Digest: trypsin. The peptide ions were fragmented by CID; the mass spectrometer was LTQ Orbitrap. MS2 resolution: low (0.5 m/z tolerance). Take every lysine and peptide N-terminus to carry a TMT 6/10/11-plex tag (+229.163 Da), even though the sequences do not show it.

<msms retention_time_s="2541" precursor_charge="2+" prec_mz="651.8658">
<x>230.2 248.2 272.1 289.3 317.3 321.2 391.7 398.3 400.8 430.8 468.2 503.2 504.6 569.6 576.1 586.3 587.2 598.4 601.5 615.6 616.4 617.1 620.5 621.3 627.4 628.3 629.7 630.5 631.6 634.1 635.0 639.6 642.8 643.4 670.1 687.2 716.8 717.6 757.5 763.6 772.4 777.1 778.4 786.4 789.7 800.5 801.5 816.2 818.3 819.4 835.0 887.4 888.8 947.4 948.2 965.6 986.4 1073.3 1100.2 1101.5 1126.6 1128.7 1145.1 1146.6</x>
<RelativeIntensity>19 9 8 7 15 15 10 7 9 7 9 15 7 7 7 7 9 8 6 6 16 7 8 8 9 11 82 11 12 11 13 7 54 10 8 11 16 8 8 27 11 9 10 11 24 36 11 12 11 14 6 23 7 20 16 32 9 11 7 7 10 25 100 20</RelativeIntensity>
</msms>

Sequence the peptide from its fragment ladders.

The precursor is at m/z 651.8658, its charge is 2+, and its neutral mass is 1301.717 Da.

y ladder, starting at 19.018 for water plus a proton, read from the C-terminus:
y ion 586.3: +567.3 = an unassigned stretch
y ion 687.2: +100.9 = T
y ion 800.5: +113.3 = L/I
y ion 887.4: +86.9 = S
y ion 986.4: +99.0 = V
Remainder from the last y ion to MH+: 316.3 = S with the terminal +229.16

b series (read from the N-terminus; start 1.007, a proton):
b1 317.3: +316.3 = S with the terminal +229.16
b ion 503.2: +185.9 = a gap that fits W, or A + D, or E + G, or S + V (order open)
b ion 616.4: +113.2 = L/I
b ion 717.6: +101.2 = T
b ion 965.6: +248.0 = a gap that fits F + T, or M(+15.99) + T (order open)
b ion 1128.7: +163.1 = Y
From the last b ion to the whole peptide (MH+, less water): 156.0 = R

Sequence with mass gaps: SVSLT(248.0 Da)YR. Each L may be isoleucine.

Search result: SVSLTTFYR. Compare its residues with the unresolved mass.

The gap of 248.0 is TF, calculated 248.116.
Peptide mass: 1301.718 Da (calculated).

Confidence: 0.99
Annotation: 289.3: a1, 317.3: b1, 321.2: y2-NH3, 398.3: b2-H2O, 400.8: y6^2, 468.2: y3-NH3, 503.2: b3, 586.3: y4, 598.4: b4-H2O, 616.4: b4, 642.8: p-H2O^2, 687.2: y5, 717.6: b5, 800.5: y6, 801.5: y6 13C, 887.4: y7, 965.6: b7, 986.4: y8, 1128.7: b8